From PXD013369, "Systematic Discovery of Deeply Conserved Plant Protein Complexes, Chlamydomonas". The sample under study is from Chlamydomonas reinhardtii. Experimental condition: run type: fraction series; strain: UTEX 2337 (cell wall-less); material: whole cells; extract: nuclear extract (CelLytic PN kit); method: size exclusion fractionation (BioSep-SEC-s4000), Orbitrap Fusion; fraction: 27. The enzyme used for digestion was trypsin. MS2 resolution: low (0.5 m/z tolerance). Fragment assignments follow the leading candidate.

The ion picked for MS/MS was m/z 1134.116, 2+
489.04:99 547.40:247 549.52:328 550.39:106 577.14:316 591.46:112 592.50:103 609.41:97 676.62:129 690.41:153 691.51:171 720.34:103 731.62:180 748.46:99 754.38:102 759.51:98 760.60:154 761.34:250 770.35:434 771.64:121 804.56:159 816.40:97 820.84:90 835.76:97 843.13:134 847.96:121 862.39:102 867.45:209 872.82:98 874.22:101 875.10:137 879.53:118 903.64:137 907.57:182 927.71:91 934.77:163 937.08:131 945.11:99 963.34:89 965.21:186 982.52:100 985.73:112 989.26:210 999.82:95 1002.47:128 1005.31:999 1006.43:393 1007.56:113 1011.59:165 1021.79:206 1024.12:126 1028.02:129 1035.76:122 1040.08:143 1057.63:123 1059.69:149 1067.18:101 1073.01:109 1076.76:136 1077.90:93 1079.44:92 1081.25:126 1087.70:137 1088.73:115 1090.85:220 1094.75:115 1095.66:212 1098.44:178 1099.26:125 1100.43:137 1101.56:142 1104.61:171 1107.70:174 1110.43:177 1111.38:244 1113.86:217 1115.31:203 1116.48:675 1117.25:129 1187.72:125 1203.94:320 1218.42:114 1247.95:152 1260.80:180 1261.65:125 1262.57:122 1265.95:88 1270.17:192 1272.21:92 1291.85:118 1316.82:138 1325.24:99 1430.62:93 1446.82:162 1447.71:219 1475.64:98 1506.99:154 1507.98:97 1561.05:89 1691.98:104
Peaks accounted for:
577.14,y5
690.41,y6
761.34,y7
1002.47,y10
1059.69,y11
1203.94,y13
1260.80,y14
1446.82,y16
609.41,b6
1265.95,b14
1506.99,b17
591.46,b6-H2O
1261.65,y14 isotope
1507.98,b17 isotope
Sequences that fit: {"VPIISVVIGEGGSGGALAIGC(+57.02)ANR": "almost certain, 99%"}
Modifications: carbamidomethylation on C21; Elemental formula: C97H167N29O31S; Matched intensity: 14%; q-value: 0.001; Protein's organism: Chlamydomonas reinhardtii; Measured neutral mass: 2266.217 Da; Residues the ladder does not order: V1-V6, V7-I8, G9-E10, G12-S13, G15-L17, G20-R24